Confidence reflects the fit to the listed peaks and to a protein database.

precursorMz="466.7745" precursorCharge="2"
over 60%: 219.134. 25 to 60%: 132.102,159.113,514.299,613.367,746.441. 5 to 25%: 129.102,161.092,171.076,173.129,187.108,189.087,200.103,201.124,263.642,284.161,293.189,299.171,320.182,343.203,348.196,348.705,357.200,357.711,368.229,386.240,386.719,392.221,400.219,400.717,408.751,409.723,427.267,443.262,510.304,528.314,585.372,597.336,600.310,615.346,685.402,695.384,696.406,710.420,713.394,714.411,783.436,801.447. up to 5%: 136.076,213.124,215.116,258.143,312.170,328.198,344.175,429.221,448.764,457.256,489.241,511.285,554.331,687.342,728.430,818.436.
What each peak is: 132.102 (y1); 219.134 (y2); 320.182 (y3); 746.441 (y7); 187.108 (b2); 386.240 (b4); 514.299 (b5); 613.367 (b6); 714.411 (b7); 357.711 (b7^2); 801.447 (b8); 201.124 (y2-H2O); 728.430 (y7-H2O); 368.229 (b4-H2O); 696.406 (b7-H2O); 348.705 (b7-H2O^2); 783.436 (b8-H2O); 392.221 (b8-H2O^2); 159.113 (a2); 585.372 (a6); 161.092 (TS-CO internal); 171.076 (TS-H2O internal); 189.087 (TS internal); 200.103 (AQ internal); 299.171 (AQV internal); 328.198 (KAQ internal); 400.219 (AQVT internal); 427.267 (VKAQ internal)
What it could be:
1) SVKAQVTSL (firm)
Modified residues: none
Formula: C40H73N11O14
Calculated mass: 931.5338 Da
Precursor error: +0.6 ppm
Intensity explained: 61%
Bonds covered: 6 of 8
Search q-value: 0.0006
Protein match: NF-kappa-B essential modulator (IKBKG, Q9Y6K9)
Stretches of unproven order: S1-V2, K3-A4

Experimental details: The specimen is from Homo sapiens. Sample conditions: extract: HLA-I bound peptides (immunoprecipitation). Digestion enzyme: none used. The peptide ions were fragmented by HCD; the mass spectrometer was Orbitrap Fusion Lumos.